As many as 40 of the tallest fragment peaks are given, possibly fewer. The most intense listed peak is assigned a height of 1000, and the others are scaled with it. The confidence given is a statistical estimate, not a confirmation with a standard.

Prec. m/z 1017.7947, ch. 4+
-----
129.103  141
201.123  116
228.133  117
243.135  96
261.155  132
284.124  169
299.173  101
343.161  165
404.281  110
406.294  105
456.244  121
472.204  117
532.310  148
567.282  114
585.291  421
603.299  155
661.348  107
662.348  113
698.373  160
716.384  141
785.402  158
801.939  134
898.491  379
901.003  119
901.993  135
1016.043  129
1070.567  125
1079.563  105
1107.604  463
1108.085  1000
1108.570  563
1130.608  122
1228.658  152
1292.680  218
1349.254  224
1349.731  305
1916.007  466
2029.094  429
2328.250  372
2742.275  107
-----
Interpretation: N(deam)SVTSLLSIINDLLEQLGQLDTVDLNKLNEIEGTLNK [probable]
Modified residues: deamidation on N1
Elemental formula: C176H299N45O64
Explained intensity: 57%
Bonds covered: 11 of 36
Taxon: Homo sapiens
Precursor neutral mass: 4067.150 Da
Stretches of unproven order: N1-L6, S8-L14, E15-L17, G18-Q19, T22-K27, L28-I31, G33-L35, N36-K37
Peak annotations: y17 at 1916.007, y20++ at 1107.604, y18 at 2029.094, b6-H2O at 585.291, b9-H2O at 898.491, y23++ at 1292.680, b3-H2O at 284.124, internal-IND at 343.161, b7-H2O at 698.373, b8-H2O at 785.402, b6 at 603.299, y5 at 532.310, y1-H2O at 129.103, b7 at 716.384, y2 at 261.155, y19-NH3++ at 1070.567, y10 at 1130.608, internal-IIND at 456.244, y16++ at 901.003, b5-H2O at 472.204, internal-IN at 228.133, internal-VT at 201.123, y6 at 661.348, internal-QLG at 299.173, internal-LE at 243.135

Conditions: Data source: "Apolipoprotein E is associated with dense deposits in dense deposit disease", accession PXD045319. Taxon: Homo sapiens. Sample conditions: material: laser-microdissected glomeruli (FFPE kidney biopsy). The digest was prepared with trypsin.